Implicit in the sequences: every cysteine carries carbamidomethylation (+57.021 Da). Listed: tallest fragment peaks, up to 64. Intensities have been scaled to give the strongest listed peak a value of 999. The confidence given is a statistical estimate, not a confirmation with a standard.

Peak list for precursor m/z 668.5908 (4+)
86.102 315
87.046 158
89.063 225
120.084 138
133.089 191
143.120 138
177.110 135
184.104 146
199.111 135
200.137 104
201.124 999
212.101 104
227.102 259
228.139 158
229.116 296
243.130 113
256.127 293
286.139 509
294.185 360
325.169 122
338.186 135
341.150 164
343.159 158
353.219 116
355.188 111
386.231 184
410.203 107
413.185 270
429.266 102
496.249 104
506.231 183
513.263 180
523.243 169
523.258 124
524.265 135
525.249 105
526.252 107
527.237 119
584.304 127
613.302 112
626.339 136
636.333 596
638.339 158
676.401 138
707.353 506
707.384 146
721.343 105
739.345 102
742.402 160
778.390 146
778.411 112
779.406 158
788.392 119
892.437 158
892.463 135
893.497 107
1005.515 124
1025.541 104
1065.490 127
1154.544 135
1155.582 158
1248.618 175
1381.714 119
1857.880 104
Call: DLNINPEWISKIENLNAALNDFK
Posterior probability: 90%
Modified residues: none
Theoretical neutral mass: 2670.3653 Da
Bond coverage: 9 of 22
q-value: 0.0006
From protein: CagA (cagA, Q9F225)
Position in protein: 733-755
Species: Helicobacter pylori
Order not fixed by the main ion series: D1-L2, I4-I12, E13-L15, N20-D21, F22-K23
Assigned peaks: a2 (201.124), b2 (229.116), y2 (294.185), b3 (343.159), internal-PEW (413.185), y4-NH3 (506.231), y4 (523.258), internal-PEWIS (613.302), y5 (636.333), y6 (707.384), y7 (778.411), y8 (892.463), y11 (1248.618)

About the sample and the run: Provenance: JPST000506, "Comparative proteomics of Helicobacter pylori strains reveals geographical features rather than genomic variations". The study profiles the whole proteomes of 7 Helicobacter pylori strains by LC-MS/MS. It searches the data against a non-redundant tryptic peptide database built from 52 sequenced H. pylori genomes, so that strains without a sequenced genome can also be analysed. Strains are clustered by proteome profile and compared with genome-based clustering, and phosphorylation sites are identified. Sample conditions: organism: Helicobacter pylori. Enzymatic digestion was performed using trypsin.